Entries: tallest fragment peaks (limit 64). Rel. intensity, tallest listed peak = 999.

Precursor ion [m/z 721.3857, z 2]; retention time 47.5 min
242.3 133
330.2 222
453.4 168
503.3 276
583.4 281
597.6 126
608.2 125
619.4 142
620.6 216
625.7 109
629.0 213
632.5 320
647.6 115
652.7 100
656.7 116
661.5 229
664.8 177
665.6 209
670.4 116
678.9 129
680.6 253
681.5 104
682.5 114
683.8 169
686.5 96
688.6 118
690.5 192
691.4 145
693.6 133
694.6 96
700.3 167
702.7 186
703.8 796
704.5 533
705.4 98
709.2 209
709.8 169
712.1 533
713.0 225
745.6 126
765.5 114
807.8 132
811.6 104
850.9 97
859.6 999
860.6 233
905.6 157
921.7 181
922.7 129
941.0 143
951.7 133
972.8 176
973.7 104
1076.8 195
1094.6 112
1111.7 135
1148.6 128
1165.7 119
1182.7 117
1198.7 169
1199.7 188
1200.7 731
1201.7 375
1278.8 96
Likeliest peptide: IQNNINLENEIK
Estimated probability: 99%
Modifications: none
Molecular formula: C61H104N18O22
Calculated monoisotopic mass: 1440.7573 Da
Precursor mass error: -0.3 ppm
Share of listed intensity explained: 35%
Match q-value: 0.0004
Order taken from the database: I1-Q2, N3-I5, N9-E10, I11-K12
Matched peaks: y4 (503.3), y5 (632.5), y6 (745.6), y7 (859.6), y10 (1200.7), b2 (242.3), b5 (583.4), b10 (1182.7), b4-NH3 (453.4), b10-NH3 (1165.7), b11-NH3 (1278.8), parent-H2O++ (712.1), y7 M+1 (860.6), y10 M+1 (1201.7)

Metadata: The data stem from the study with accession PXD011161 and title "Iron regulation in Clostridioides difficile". Material from Clostridioides difficile 050-P50-2011 was analysed. Cells lysed by sonication in urea/thiourea/CHAPS buffer, acetone precipitation, SDS-PAGE with lanes cut into 10 slices, in-gel trypsin digestion; nanoLC (self-packed C18, 80 min acetic acid/acetonitrile gradient) on an Orbitrap Elite. Conditions of this sample: material: cells (cytoplasmic proteome); genotype: wild type; treatment: high iron; dose: 15 µM iron; time: exponential growth phase; medium: Clostridium difficile minimal medium (CDMM). The peptides result from digestion with trypsin. Acquired on LTQ Orbitrap Elite with CID. Fragment m/z values are accurate only to about 0.5.